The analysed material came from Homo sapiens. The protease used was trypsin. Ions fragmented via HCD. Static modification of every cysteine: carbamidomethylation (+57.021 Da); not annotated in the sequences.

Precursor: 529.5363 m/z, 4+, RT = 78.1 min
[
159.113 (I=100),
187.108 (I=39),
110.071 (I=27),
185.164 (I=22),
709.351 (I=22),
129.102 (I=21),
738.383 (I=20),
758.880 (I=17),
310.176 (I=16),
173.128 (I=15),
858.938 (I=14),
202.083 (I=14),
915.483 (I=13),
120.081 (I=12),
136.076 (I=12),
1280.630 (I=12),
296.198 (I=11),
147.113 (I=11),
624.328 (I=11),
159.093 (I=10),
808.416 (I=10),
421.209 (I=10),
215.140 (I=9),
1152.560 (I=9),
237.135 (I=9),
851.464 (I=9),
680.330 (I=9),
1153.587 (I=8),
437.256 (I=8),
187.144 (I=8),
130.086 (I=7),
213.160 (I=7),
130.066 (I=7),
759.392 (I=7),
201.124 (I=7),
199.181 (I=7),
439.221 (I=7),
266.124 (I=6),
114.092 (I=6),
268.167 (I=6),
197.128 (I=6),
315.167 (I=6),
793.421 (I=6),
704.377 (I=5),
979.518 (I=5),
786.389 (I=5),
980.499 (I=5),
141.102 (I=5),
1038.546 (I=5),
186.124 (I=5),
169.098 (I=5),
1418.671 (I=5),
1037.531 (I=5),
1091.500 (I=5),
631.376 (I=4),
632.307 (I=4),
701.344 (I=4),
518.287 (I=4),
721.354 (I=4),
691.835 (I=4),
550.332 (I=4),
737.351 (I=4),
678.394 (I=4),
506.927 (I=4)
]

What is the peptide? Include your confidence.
{"VSVLTVVHQDWLNGKEYK": "99%"}

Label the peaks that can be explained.
ion	m/z
y1+	147.113
y2+	310.176
y3+	439.221
y5+	624.328
y6+	738.383
y7+	851.464
y8+	1037.531
y9+	1152.560
y10+	1280.630
y11++	709.351
y12++	758.880
y13++	808.416
y14++	858.938
y15++	915.483
b2+	187.108
y1-H2O+	129.102
y1-NH3+	130.086
y3-H2O+	421.209
y6-NH3+	721.354
y10-NH3++	632.307
b2-H2O+	169.098
b3-H2O+	268.167
a2+	159.113
internal TV-CO	173.128
internal VL-CO	185.164
internal GK	186.124
internal LT-CO	187.144
internal LT-H2O	197.128
internal TV	201.124
internal VL	213.160
internal LT	215.140
internal VH	237.135
internal HQ	266.124
internal GKE	315.167
imm. H	110.071
imm. Y	136.076
imm. W	159.093

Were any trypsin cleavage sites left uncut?
The missed-cleavage count is 1, with no cut after K15.

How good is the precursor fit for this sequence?
Calculation gives m/z 529.5363, hence an error of 0.0 ppm.